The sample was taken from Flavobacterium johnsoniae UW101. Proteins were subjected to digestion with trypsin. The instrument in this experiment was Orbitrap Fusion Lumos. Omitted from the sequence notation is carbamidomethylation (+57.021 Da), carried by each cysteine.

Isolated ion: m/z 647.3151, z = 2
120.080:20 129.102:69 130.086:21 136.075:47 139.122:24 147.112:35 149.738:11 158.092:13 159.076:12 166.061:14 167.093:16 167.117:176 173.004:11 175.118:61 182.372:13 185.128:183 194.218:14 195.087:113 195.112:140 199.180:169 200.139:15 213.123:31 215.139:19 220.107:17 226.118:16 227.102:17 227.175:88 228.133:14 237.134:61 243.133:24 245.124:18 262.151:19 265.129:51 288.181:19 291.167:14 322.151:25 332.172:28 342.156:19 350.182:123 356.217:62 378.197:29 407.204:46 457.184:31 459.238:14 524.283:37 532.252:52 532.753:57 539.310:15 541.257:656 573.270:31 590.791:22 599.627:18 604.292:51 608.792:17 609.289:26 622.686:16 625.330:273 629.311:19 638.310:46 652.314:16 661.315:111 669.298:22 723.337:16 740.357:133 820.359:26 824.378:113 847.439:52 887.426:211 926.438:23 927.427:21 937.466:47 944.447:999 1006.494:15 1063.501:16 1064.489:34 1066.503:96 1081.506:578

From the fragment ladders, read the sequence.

Converting the precursor at m/z 647.3151 (2+) to neutral mass gives 1292.616 Da.

y ladder (C-terminus first), start = water + proton (19.018):
y1 175.118: +156.100 = R
y2 262.151: +87.033 = S
y4 524.283: +262.132 = tentatively V + Y, order unknown
y5 625.330: +101.047 = T
y6 740.357: +115.027 = D
y7 887.426: +147.069 = F
y8 944.447: +57.021 = G
y9 1081.506: +137.059 = H
The gap from the last y ion to the whole peptide (MH+) is 212.12, which corresponds to a gap (residues unknown)

b series read N-terminus first; origin at a proton (1.007):
b ion 213.123: +212.116 = a gap (residues unknown)
b ion 350.182: +137.059 = H
b ion 407.204: +57.022 = G
b ion 669.298: +262.094 = tentatively D + F, or M + M, order unknown

From these steps alone: <gap 212.116>HGFDT<gap 262.132>SR.

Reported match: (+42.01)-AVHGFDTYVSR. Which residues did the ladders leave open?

(+42.01)-AV accounts for the 212.116 gap (calc. 212.116).
YV accounts for the 262.132 gap (calc. 262.132).
The whole peptide comes to 1292.615 Da, against 1292.616 measured.

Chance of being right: 0.90
Peak labels: imm. F = 120.080; imm. Y = 136.075; y1-NH3+ = 158.092; internal HG-CO = 167.093; y1+ = 175.118; a2+ = 185.128; internal HG = 195.087; b2-H2O+ = 195.112; b2+ = 213.123; internal VH = 237.134; y2-NH3+ = 245.124; y2+ = 262.151; b3-H2O+ = 332.172; internal HGF = 342.156; b3+ = 350.182; b4+ = 407.204; internal HGFD = 457.184; y4+ = 524.283; y9-H2O++ = 532.252; y9-H2O++ 13C = 532.753; y9++ = 541.257; y10++ = 590.791; y5+ = 625.330; precursor-H2O++ = 638.310; b6+ = 669.298; y6-NH3+ = 723.337; y6+ = 740.357; y7+ = 887.426; y8-H2O+ = 926.438; y8-NH3+ = 927.427; y8+ = 944.447; y9-H2O+ = 1063.501; y9-NH3+ = 1064.489; y9+ = 1081.506